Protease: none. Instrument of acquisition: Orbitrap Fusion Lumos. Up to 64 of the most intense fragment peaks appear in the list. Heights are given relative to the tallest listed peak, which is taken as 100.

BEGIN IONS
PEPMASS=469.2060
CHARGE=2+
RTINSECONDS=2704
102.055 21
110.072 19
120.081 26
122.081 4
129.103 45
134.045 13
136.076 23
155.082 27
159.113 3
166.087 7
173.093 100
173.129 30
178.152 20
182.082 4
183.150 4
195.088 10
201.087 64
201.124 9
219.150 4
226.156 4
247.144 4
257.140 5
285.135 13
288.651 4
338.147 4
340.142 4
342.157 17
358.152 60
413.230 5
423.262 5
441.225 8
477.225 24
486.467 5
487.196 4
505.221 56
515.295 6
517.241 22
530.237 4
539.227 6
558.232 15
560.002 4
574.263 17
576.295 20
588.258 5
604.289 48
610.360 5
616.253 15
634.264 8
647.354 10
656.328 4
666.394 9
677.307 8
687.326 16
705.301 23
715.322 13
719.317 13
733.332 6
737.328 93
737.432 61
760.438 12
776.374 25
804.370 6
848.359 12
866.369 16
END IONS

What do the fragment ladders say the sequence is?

The 2+ precursor ion, m/z 469.2060, has neutral mass 936.397 Da.

The y ions, taken from the C-terminus, build up from water plus a proton (19.018):
y1 134.045: +115.027 = D
y(n) 517.241: +383.196 = a gap, left open
y(n) 574.263: +57.022 = G
y(n) 737.328: +163.065 = Y
y(n) 866.369: +129.041 = E
End of the y ladder to MH+: 71.04 = A

b series read N-terminus first; origin at a proton (1.007):
b2 201.087: +200.080 = a gap consistent with A + E, or C + P
b(n) 558.232: +357.145 = a gap, left open
b(n) 705.301: +147.069 = F
b(n) 804.370: +99.069 = V
From the last b ion to the whole peptide (MH+, less water): 115.02 = D

Across the two ladders, b 558.232 to the complement of y 517.241: 137.06 = H

The matched peptide reads AEYGHFVD and has a calculated mass of 936.398 Da.

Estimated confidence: confident, 99%
Peak assignments: {"immonium E": 102.055, "immonium H": 110.072, "immonium F": 120.081, "y1": 134.045, "immonium Y": 136.076, "a2": 173.093, "internal GH": 195.088, "b2": 201.087, "internal FV-CO": 219.150, "internal FV": 247.144, "internal HF-CO": 257.140, "internal HF": 285.135, "internal GHF": 342.157, "internal YGH": 358.152, "internal GHFV": 441.225, "internal EYGH": 487.196, "internal YGHF": 505.221, "y4": 517.241, "a5": 530.237, "b5": 558.232, "y5": 574.263, "a6": 677.307, "b6": 705.301, "y6-H2O": 719.317, "y6": 737.328, "a7": 776.374, "b7": 804.370, "y7-H2O": 848.359, "y7": 866.369}